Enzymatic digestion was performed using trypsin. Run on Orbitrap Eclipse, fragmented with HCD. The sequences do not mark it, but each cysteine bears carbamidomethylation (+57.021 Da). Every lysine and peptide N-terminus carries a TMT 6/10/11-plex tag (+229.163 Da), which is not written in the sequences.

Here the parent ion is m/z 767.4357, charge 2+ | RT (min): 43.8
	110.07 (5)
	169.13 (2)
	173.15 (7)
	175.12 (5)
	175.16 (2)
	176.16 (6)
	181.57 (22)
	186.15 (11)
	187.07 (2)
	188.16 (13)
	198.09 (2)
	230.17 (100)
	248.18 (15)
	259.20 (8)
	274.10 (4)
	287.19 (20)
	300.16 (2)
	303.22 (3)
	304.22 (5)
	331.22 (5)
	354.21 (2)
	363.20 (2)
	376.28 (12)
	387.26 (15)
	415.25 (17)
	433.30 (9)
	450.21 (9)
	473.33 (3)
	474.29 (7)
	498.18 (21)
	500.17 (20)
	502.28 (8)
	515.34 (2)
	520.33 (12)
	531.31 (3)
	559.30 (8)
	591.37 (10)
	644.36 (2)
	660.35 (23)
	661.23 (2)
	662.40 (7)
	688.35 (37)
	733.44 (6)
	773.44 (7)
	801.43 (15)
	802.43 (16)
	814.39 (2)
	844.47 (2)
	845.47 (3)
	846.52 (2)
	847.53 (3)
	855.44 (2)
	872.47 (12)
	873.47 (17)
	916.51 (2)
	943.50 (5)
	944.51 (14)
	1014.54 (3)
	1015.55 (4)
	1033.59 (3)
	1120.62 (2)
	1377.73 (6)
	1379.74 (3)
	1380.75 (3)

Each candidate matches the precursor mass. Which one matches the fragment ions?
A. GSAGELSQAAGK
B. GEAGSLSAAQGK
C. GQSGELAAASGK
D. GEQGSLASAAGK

Candidate C, GQSGELAAASGK.

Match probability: 0.99
Labelled peaks: cleaved tag (230.17), b5 (688.35), a5 (660.35), b1 (287.19), b2 (415.25), b6 (801.43), a2 (387.26), y3 (520.33), b7 (872.47), y1 (376.28), y4 (591.37), y2 (433.30), b3 (502.28), a1 (259.20), b4 (559.30), y5 (662.40), a3 (474.29), a6 (773.44), y6 (733.44), b8 (943.50), int. SGE (274.10), b9 (1014.54), a4 (531.31), a7 iso1 (845.47), a7 (844.47), y7 (846.52), int. GEL (300.16), b7-NH3 (855.44)